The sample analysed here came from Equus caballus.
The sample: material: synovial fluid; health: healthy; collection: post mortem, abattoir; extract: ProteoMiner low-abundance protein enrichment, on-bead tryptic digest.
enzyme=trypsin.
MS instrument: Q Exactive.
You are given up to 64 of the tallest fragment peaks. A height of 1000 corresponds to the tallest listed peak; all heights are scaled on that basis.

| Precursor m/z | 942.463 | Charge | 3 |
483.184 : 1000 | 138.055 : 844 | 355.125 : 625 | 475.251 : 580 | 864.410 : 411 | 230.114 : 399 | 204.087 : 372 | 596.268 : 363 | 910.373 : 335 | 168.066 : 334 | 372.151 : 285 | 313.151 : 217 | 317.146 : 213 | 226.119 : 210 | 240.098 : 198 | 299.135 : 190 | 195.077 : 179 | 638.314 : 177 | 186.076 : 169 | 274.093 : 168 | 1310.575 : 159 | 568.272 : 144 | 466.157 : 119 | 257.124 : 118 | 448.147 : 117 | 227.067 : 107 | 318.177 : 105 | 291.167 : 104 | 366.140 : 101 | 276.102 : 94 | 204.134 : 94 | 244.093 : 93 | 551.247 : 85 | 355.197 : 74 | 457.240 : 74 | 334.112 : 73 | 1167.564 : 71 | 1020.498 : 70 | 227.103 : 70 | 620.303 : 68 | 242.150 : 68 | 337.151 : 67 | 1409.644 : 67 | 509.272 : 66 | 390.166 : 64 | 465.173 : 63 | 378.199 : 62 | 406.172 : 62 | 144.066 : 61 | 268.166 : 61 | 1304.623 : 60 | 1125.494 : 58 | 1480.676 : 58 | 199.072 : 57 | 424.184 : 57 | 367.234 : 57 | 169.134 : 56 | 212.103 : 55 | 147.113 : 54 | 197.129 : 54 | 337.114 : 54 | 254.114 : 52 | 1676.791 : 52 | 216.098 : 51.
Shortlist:
  (pyro)-QDQQIIQPQSPVAVGQSKPGC(cam)YDNGK (prob. 90%)
Intensity explained: 40%
Cleavages seen: 12 of 25
Protein match: Fibronectin (FN1, Q28377)
Location: 32-57
Observed mass: 2824.367 Da
Residues the ladder does not order: Q1-D2, I6-V12, G15-Q16, S17-K18, P19-D23
Labelled peaks:
| m/z | ion |
|---|---|
| 147.113 | y1 |
| 204.134 | y2 |
| 318.177 | y3 |
| 910.373 | y8 |
| 1125.494 | y10 |
| 1310.575 | y12 |
| 1409.644 | y13 |
| 1480.676 | y14 |
| 227.067 | b2 |
| 355.125 | b3 |
| 483.184 | b4 |
| 596.268 | b5 |
| 337.114 | b3-H2O |
| 465.173 | b4-H2O |
| 466.157 | b4-NH3 |
| 199.072 | a2 |
| 568.272 | a5 |
| 268.166 | PVA internal |
| 313.151 | PQS internal |
| 355.197 | SPVA internal |
| 367.234 | PVAV internal |
| 372.151 | DQQ internal |
| 509.272 | PQSPV internal |